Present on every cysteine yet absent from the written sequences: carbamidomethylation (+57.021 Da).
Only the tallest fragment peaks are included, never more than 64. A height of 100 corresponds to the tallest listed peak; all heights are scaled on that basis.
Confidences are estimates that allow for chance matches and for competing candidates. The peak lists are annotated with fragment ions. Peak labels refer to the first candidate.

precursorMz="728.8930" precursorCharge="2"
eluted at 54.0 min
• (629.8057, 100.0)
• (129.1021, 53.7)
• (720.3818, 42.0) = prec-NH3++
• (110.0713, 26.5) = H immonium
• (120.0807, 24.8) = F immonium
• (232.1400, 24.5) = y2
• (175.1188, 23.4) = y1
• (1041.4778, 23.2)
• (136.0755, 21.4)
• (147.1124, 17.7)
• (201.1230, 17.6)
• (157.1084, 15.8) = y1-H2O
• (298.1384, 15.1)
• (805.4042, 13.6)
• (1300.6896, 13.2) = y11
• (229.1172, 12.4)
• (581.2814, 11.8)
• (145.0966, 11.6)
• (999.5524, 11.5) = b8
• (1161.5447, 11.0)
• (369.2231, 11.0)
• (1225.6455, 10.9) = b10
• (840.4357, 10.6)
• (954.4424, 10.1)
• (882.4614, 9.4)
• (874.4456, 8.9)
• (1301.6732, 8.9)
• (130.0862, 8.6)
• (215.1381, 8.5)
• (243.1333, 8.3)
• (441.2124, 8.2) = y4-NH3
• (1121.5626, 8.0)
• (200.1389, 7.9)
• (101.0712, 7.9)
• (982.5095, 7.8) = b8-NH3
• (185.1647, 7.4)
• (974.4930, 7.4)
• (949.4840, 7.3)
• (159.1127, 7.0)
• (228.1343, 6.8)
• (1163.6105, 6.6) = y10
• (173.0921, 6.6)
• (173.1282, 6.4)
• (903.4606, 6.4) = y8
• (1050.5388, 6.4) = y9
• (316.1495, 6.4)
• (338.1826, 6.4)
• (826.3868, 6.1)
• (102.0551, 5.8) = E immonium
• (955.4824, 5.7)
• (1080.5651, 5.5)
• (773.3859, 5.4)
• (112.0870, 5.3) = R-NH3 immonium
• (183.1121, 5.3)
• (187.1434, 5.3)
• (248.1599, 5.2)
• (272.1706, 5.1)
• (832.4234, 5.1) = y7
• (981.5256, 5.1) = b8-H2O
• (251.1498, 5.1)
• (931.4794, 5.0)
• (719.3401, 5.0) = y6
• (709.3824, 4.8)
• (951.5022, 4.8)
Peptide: RHLFALFNPEGR (99%)
Calculated monoisotopic mass: 1455.7735 Da
Intensity explained: 32%
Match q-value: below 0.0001
Observed mass: 1455.771 Da
Order not fixed by the main ion series: F7-N8, P9-E10

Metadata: This one is from Nasonia vitripennis. Enzyme: trypsin. Instrument for these spectra: Q Exactive HF.